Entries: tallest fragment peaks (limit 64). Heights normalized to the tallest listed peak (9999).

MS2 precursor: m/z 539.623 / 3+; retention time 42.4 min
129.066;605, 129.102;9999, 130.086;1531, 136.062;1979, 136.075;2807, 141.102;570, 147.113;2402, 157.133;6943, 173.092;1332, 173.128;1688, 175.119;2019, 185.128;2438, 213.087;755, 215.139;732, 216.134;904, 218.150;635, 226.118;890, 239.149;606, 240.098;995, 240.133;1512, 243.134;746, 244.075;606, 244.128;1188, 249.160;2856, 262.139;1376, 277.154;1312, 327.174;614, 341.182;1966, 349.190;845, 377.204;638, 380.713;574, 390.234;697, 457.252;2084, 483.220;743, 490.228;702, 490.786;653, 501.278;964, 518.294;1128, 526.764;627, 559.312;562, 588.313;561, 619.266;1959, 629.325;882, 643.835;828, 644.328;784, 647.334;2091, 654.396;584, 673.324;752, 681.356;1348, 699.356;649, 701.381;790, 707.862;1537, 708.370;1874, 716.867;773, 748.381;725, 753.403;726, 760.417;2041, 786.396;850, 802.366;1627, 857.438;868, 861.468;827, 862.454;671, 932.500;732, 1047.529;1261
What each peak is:
m/z 129.102: y1-H2O
m/z 130.086: y1-NH3
m/z 147.113: y1
m/z 157.133: a2
m/z 185.128: b2
m/z 244.128: y2-H2O
m/z 262.139: y2
m/z 277.154: b5-NH3++
m/z 380.713: y6++
m/z 390.234: y3
m/z 518.294: y4
m/z 588.313: y10++
m/z 629.325: y5-H2O
m/z 643.835: y11-NH3++
m/z 647.334: y5
m/z 707.862: y12-H2O++
m/z 716.867: y12++
m/z 760.417: y6
m/z 786.396: b7
m/z 857.438: b8
m/z 932.500: y8
m/z 1047.529: y9
First choice: ALEQKDTALEQKDK (0.99)
Monoisotopic mass: 1615.8417 Da | Explained intensity: 48% | Backbone bonds with an ion: 11 of 13

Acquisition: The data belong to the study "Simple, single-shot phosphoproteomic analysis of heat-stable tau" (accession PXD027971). The study covers Macaca mulatta and Rattus norvegicus. Recorded for this sample: material: dorsolateral prefrontal cortex; time: 25.3 years of age; age group: aged; extract: heat-stable fraction, total lysate (unenriched). The sample was digested using trypsin. Tandem mass spectra were obtained on Q Exactive.